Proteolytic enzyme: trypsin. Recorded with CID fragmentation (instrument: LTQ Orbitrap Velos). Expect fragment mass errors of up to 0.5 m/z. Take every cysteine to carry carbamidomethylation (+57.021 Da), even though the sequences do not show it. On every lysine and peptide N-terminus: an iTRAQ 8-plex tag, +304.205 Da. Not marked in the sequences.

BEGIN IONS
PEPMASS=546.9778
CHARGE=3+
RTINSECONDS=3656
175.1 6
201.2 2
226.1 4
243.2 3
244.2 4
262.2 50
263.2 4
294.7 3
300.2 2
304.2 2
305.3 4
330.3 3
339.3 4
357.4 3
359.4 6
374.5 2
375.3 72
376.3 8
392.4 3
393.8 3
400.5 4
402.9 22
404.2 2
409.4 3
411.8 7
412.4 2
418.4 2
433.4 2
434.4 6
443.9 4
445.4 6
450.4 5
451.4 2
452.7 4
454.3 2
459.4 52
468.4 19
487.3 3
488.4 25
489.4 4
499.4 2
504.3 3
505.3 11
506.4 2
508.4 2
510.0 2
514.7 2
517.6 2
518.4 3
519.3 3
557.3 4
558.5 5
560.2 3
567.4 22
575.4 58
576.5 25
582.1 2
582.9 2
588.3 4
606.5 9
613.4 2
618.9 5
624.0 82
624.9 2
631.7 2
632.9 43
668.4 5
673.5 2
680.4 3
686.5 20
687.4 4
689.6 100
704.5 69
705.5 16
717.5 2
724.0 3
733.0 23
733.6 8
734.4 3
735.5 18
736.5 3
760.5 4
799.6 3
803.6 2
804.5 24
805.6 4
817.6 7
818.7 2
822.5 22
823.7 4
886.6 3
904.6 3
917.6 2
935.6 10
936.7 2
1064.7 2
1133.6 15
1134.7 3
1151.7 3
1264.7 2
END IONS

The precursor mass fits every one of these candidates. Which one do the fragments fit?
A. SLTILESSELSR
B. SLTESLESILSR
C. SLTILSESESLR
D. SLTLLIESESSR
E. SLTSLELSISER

The peptide is SLTESLESILSR (B).

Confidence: 99%
Annotation:
175.1: y1
244.2: y2-H2O
262.2: y2
357.4: y3-H2O
375.3: y3
376.3: y3 isotope
392.4: b1
409.4: y7 2+
459.4: b6-H2O 2+
468.4: b6 2+
487.3: b2-H2O
488.4: y4
489.4: y4 isotope
505.3: b2
506.4: b2 isotope
567.4: b8-H2O 2+
575.4: y5
606.5: b3
624.0: b9-H2O 2+
632.9: b9 2+
686.5: y6-H2O
689.6: b10 2+
704.5: y6
705.5: y6 isotope
733.0: b11 2+
735.5: b4
736.5: b4 isotope
799.6: y7-H2O
804.5: b5-H2O
805.6: b5-H2O isotope
817.6: y7
818.7: y7 isotope
822.5: b5
823.7: b5 isotope
886.6: y8-H2O
904.6: y8
935.6: b6
936.7: b6 isotope
1064.7: b7
1133.6: b8-H2O
1151.7: b8
1264.7: b9